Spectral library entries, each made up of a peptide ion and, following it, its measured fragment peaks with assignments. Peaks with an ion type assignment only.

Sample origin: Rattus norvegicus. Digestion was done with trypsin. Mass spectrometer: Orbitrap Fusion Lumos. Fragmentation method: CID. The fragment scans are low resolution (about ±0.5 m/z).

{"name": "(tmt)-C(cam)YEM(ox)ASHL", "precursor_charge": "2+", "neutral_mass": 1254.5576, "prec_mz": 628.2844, "msms": {"269.1": [30, "y2"], "553.7": [100, "b7-H2O++"], "562.8": [97, "b7++"], "574.4": [20, "y5"], "619.3": [87, "precursor-H2O++"], "682.3": [19, "b3"], "900.4": [41, "b5"], "969.3": [15, "b6-H2O"], "987.4": [82, "b6"], "988.2": [7, "b6 13C"]}}
ID confidence: 99%

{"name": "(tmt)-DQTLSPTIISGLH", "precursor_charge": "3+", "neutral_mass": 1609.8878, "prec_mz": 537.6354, "msms": {"326.1": [13, "y3"], "344.2": [13, "b4++"], "387.8": [33, "b5++"], "410.3": [17, "y8-H2O++"], "413.2": [13, "y4"], "419.3": [61, "y8++"], "453.8": [7, "y9-H2O++"], "462.8": [34, "y9++"], "486.9": [6, "b7++"], "519.4": [13, "y10++"], "531.6": [100, "precursor-H2O+++"], "543.2": [4, "b8++"], "574.2": [7, "b3"], "599.8": [27, "b9++"], "639.3": [4, "y6"], "643.4": [29, "b10++"], "687.4": [23, "b4"], "688.4": [7, "b4 13C"], "774.4": [35, "b5"], "775.4": [11, "b5 13C"], "837.4": [21, "y8"], "838.4": [6, "y8 13C"], "924.5": [19, "y9"], "925.5": [5, "y9 13C"], "954.5": [5, "b7-H2O"], "972.5": [3, "b7"]}}
ID confidence: 99%

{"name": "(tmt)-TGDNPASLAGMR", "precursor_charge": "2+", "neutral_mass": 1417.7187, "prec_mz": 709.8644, "msms": {"331.2": [4, "b1"], "346.1": [3, "y3-NH3"], "363.1": [4, "y3"], "388.3": [3, "b2"], "417.2": [2, "y4-NH3"], "434.2": [5, "y4"], "503.2": [86, "b3"], "547.3": [4, "y5"], "617.2": [21, "b4"], "634.2": [5, "y6"], "701.0": [59, "precursor-H2O++"], "785.4": [9, "b6"], "802.4": [21, "y8"], "854.4": [8, "b7-H2O"], "872.4": [10, "b7"], "898.4": [4, "y9-H2O"], "899.4": [6, "y9-NH3"], "916.4": [100, "y9"], "917.4": [5, "y9 13C"], "967.5": [5, "b8-H2O"], "985.6": [9, "b8"], "1013.5": [2, "y10-H2O"], "1056.6": [13, "b9"], "1088.6": [15, "y11"], "1113.6": [6, "b10"], "1244.7": [6, "b11"]}}
ID confidence: 99%